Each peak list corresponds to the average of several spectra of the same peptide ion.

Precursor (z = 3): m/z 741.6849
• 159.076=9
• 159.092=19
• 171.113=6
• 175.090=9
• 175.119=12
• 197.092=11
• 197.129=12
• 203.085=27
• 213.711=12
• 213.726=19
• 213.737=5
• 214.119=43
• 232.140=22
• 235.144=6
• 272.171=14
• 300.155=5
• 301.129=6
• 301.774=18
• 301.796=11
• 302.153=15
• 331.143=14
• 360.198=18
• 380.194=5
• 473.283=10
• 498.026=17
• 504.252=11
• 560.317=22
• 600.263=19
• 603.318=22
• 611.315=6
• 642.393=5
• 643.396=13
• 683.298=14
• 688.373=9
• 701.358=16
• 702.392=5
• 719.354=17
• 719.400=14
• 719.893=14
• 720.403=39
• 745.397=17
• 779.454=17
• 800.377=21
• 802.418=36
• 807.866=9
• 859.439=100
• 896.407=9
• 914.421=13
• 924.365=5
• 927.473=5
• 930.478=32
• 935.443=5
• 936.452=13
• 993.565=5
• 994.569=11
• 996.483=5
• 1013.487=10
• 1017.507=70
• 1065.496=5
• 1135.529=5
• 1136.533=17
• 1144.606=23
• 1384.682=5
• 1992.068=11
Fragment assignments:
m/z 175.119: y1 +R
m/z 232.140: y2 +G
m/z 360.198: y3 +Q
m/z 473.283: y4 +L
m/z 560.317: y5 +S
m/z 688.373: y6 +Q
m/z 745.397: y7 +G
m/z 802.418: y8 +G
m/z 859.439: y9 +G
m/z 930.478: y10 +A
m/z 1017.507: y11 +S
m/z 214.119: b2 +VN
m/z 611.315: b7
m/z 197.092: b2-NH3
m/z 896.407: b10-H3PO4
m/z 159.076: internal-SA
Proposed sequence: VNPGGSVSDT(ph)VISAGGGQSLQGR
Estimated probability: 50%
Other possibilities: VNPGGSVS(ph)DTVISAGGGQSLQGR (25%); VNPGGSVSDTVIS(ph)AGGGQSLQGR (20%)
The fragments leave the site open.
Protein match: Antigen 43 (flu, P39180)

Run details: This sample is of Escherichia coli origin. Fragmentation: HCD.